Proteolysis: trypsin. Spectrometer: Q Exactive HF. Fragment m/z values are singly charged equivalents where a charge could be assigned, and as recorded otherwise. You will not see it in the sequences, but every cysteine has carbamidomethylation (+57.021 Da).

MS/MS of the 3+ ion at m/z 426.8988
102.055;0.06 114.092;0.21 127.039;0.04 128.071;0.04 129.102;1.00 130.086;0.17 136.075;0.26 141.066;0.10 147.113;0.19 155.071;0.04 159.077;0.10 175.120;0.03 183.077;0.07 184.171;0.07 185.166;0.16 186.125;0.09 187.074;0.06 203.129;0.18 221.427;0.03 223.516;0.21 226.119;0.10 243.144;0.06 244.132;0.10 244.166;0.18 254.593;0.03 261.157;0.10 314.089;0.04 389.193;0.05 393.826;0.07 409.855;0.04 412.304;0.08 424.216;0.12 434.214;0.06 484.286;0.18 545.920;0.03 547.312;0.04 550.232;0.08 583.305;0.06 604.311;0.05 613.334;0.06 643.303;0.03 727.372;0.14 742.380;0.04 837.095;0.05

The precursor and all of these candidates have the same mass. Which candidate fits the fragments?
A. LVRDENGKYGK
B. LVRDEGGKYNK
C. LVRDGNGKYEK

Candidate B, LVRDEGGKYNK. Match counts for b and y ions: 5 for A, 7 for B and 3 for C.

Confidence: 99%
Peak assignments: 129.102 y1-H2O, 136.075 imm Y, 147.113 y1, 484.286 b4, 130.086 y1-NH3, 185.166 a2, 727.372 b7, 424.216 y3, 244.132 y2-NH3, 261.157 y2, 613.334 b5, 583.305 y10²⁺, 102.055 imm E, 243.144 y2-H2O, 389.193 y7-H2O²⁺